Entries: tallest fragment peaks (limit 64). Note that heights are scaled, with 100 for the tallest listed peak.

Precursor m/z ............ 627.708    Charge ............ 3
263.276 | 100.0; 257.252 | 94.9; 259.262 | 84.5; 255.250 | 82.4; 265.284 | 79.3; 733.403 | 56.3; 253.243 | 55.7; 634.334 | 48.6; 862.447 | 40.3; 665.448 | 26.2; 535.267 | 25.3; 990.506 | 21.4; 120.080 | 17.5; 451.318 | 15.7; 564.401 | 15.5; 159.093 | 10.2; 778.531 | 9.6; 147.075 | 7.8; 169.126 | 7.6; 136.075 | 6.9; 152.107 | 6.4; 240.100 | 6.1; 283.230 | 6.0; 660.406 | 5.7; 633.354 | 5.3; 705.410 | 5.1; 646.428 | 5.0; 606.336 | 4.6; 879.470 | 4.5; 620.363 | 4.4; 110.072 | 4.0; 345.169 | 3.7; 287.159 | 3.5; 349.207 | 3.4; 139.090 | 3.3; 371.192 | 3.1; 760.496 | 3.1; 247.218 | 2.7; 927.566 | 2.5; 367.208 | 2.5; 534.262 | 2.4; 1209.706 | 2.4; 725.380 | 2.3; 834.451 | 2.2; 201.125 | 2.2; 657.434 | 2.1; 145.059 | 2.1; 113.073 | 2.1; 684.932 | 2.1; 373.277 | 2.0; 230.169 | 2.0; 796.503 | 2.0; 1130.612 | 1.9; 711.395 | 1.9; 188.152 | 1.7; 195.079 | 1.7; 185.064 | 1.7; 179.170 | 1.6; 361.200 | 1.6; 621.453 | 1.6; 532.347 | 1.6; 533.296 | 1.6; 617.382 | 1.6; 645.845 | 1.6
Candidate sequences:
1) [+304.2071]-DDVVEQLLTLK[+304.2071] 0.99
Modifications: a TMTpro tag on the N-terminus and a TMTpro tag on K11
Calculated mass: 1880.1116 Da
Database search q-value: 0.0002
From protein: Maestro heat-like repeat-containing protein family member 1 isoform X7 (Mroh1, A0A9J7GRV2)
Protein's organism: Cricetulus griseus
Order taken from the database: D1-D2
Fragment ions: 371.192 = internal EQL, 451.318 = y1, 535.267 = b2, 564.401 = y2, 606.336 = a3, 634.334 = b3, 665.448 = y3, 705.410 = a4, 733.403 = b4, 778.531 = y4, 834.451 = a5, 862.447 = b5, 990.506 = b6

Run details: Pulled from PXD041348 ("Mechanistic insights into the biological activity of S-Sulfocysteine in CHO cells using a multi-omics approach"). The sample comes from Cricetulus griseus. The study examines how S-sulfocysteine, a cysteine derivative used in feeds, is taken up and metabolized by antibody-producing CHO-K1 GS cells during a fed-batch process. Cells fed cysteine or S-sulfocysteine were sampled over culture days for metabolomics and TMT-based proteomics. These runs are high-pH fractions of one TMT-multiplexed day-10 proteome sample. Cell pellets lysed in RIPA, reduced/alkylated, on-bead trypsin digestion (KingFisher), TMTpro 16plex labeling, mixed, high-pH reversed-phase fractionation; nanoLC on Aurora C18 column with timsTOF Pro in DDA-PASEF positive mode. Conditions of this sample: run type: fraction series; strain: CHO-K1 GS; material: cells; extract: tryptic peptides, high pH reversed-phase fraction; fraction: fraction 3. Digest: trypsin. Data were collected on timsTOF Pro.